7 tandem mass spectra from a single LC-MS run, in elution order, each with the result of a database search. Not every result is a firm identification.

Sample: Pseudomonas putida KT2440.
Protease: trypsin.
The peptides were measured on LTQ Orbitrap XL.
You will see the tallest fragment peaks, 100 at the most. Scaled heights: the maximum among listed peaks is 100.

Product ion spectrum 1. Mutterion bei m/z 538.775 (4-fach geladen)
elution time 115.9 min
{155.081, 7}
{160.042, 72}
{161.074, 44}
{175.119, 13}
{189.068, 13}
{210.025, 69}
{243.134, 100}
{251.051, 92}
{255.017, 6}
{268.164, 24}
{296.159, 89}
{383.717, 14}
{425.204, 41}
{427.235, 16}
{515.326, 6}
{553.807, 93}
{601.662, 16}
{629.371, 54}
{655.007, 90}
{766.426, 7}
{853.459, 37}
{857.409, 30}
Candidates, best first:
1. GMC(cam)C(cam)LRPGIPGVSHNIQVR picked at isotope +1 (confidence 90%)
Peaks accounted for:
155.081 → internal PG
161.074 → a2
175.119 → y1
189.068 → b2
268.164 → internal PGI
383.717 → y6^2
427.235 → y7^2
515.326 → y4
553.807 → y10^2
601.662 → y16^3
629.371 → y5
655.007 → y17^3
766.426 → y6
853.459 → y7

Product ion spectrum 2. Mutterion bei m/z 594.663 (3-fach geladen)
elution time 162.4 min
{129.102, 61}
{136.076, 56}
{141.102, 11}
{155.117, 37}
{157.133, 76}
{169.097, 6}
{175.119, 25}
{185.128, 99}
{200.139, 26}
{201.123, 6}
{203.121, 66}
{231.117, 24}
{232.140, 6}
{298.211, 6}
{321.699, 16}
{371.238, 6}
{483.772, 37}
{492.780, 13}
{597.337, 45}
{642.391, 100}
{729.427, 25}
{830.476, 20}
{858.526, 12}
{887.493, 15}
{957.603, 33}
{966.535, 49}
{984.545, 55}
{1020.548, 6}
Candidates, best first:
1. IAIASDLNPGTSPALSVR (confidence 70%)
2. IALASDLNPGTSPGLSLR (confidence 20%)
Peaks accounted for, assuming the first:
141.102 → internal PA-CO
157.133 → a2
169.097 → internal PA
175.119 → y1
185.128 → b2
201.123 → internal LS
298.211 → b3
321.699 → y6^2
483.772 → y10-H2O^2
492.780 → y10^2
597.337 → y12-H2O^2
642.391 → y6
729.427 → y7
830.476 → y8
887.493 → y9
966.535 → y10-H2O
984.545 → y10

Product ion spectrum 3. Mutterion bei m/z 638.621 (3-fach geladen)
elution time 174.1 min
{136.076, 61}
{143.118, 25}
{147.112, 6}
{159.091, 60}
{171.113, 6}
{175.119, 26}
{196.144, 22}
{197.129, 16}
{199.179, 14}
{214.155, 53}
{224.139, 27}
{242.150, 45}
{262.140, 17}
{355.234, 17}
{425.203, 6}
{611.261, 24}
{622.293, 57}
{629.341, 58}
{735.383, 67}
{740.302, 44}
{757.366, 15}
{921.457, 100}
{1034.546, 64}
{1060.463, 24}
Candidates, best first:
1. IIDHMFMDGLEDAYDK picked at isotope +1 (confidence 90%)
Peaks accounted for:
136.076 → Imm-Y
147.112 → y1
199.179 → a2
262.140 → y2
425.203 → y3
611.261 → y5
740.302 → y6
757.366 → b6
1060.463 → b9

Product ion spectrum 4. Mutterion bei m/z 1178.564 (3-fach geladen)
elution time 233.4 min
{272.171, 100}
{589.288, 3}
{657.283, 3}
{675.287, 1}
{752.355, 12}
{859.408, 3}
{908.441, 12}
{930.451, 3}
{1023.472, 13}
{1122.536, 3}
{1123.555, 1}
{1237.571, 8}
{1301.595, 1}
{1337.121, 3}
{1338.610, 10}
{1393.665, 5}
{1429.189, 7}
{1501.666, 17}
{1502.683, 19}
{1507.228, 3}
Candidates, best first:
1. GGSDTTGVALAAALKADEC(cam)Q(deam)IYTDVDGVYTTDPR picked at isotope +2 (confidence 85%)
Peaks accounted for:
272.171 → y2
589.288 → y5
657.283 → b8-H2O
675.287 → b8
752.355 → y6
859.408 → b10
908.441 → y8
930.451 → b11
1023.472 → y9
1122.536 → y10
1237.571 → y11
1301.595 → y23^2
1337.121 → y24^2
1338.610 → y12
1393.665 → y25^2
1429.189 → y26^2
1501.666 → y13
1507.228 → y28^2

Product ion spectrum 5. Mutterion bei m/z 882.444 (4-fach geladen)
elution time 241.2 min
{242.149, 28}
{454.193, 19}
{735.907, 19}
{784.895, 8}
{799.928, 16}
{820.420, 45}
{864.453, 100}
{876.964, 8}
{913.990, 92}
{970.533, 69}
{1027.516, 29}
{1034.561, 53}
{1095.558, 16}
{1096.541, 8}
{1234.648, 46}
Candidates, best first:
1. LQQADSDWIDDGLQLVEQGQLGDGLKEELRR picked at isotope +2 (confidence 80%)
2. LQQ(deam)ADSDWIDDGLQLVEQGQLGDGLKEELRR picked at isotope +1 (confidence 5%)
Peaks accounted for, assuming the first:
242.149 → b2
735.907 → y13^2
799.928 → y14^2
864.453 → y15^2
913.990 → y16^2
970.533 → y17^2
1034.561 → y18^2
1234.648 → y22^2

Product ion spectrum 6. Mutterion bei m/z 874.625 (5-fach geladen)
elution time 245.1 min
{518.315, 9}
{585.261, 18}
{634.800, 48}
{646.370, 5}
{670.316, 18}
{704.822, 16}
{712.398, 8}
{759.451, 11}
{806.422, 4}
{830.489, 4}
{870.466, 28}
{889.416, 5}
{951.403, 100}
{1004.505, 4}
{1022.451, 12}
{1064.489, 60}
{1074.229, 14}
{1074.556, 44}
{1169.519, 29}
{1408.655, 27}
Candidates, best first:
1. SGLRYDPDMGRDAPLFYTASGHAWLASLDDEQALQMVLR picked at isotope +3 (confidence 55%)
2. SGLRYDPDMGRDAPLFYTASGHAWLASLDDEQ(deam)ALQMVLR picked at isotope +2 (confidence 5%)
Peaks accounted for, assuming the first:
518.315 → y4
646.370 → y5
759.451 → y6
830.489 → y7

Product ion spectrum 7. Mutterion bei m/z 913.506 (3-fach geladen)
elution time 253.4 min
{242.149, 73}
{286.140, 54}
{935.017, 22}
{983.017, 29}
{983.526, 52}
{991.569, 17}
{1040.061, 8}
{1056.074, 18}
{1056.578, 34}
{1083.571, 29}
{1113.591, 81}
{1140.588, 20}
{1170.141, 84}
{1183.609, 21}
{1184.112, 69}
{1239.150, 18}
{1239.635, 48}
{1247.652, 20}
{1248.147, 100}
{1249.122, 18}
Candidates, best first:
1. VGEILDELC(cam)QGTLRPVLLNTILDR picked at isotope +1 (confidence 90%)
Peaks accounted for:
286.140 → b3
935.017 → y16^2
991.569 → y17^2
1056.074 → y18^2
1056.578 → y18^2 isotope
1113.591 → y19^2
1170.141 → y20^2